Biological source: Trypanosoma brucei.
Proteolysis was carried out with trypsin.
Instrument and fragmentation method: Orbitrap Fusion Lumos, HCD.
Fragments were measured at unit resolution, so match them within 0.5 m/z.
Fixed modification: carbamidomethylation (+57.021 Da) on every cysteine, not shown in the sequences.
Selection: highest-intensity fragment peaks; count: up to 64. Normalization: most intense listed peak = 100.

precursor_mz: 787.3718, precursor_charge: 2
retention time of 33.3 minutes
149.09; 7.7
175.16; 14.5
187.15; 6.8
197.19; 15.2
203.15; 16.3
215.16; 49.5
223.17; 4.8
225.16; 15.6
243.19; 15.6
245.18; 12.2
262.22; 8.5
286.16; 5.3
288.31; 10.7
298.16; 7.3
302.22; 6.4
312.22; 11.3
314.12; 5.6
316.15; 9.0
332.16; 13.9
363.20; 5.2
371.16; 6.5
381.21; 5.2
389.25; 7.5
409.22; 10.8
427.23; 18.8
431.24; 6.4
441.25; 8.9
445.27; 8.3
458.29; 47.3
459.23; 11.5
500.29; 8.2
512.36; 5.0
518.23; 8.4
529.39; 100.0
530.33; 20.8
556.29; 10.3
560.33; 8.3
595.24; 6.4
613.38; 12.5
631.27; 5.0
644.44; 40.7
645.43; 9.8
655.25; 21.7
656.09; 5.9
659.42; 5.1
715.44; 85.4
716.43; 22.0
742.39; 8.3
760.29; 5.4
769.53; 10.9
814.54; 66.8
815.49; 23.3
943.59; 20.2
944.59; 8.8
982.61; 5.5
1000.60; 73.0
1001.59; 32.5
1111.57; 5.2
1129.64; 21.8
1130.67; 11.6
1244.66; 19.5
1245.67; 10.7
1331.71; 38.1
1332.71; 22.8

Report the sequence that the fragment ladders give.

The precursor is at m/z 787.3718, its charge is 2+, and its neutral mass is 1572.729 Da.

The y series goes from the C-terminus, and its starting value is water plus a proton (19.018):
y1 175.16: +156.14 = R
y2 262.22: +87.06 = S
y4 458.29: +196.07 = a gap consistent with P + V
y5 529.39: +71.10 = A
y6 644.44: +115.05 = D
y7 715.44: +71.00 = A
y8 814.54: +99.10 = V
y9 943.59: +129.05 = E
y10 1000.60: +57.01 = G
y11 1129.64: +129.04 = E
y12 1244.66: +115.02 = D
y13 1331.71: +87.05 = S
From the last y ion to the intact peptide (MH+): 242.03 = a gap consistent with E + L/I, or K/Q + N

b series, read from the N-terminus, beginning at a proton (1.007):
b2 243.19: +242.18 = a gap consistent with E + L/I, or K/Q + N
b4 445.27: +202.08 = a gap consistent with A + M, or D + S, or T + T
b 631.27: +186.00 = a gap consistent with W, or A + D, or E + G, or S + V
b 760.29: +129.02 = E

Reading, N- to C-terminus: <gap 242.18>SDEGEVADA<gap 196.07>SR (unresolved stretches are given as masses).

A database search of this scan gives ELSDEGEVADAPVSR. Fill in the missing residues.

- EL: calculated 242.127, observed 242.18
- PV: calculated 196.121, observed 196.07
Total: 1572.727 Da calculated, 1572.729 Da from the precursor.

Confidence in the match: 0.99
Assignments: y1 at 175.16 | a2 at 215.16 | b2-H2O at 225.16 | b2 at 243.19 | y2-NH3 at 245.18 | y2 at 262.22 | a3 at 302.22 | b3-H2O at 312.22 | b4-H2O at 427.23 | y4-NH3 at 441.25 | b4 at 445.27 | y4 at 458.29 | y4 13C at 459.23 | y5-NH3 at 512.36 | y5 at 529.39 | y5 13C at 530.33 | b5-H2O at 556.29 | b6-H2O at 613.38 | b6 at 631.27 | y6 at 644.44 | y6 13C at 645.43 | y7 at 715.44 | y7 13C at 716.43 | b7-H2O at 742.39 | b7 at 760.29 | y8 at 814.54 | y8 13C at 815.49 | y9 at 943.59 | y9 13C at 944.59 | y10-H2O at 982.61 | y10 at 1000.60 | y10 13C at 1001.59 | y11-H2O at 1111.57 | y11 at 1129.64 | y11 13C at 1130.67 | y12 at 1244.66 | y12 13C at 1245.67 | y13 at 1331.71 | y13 13C at 1332.71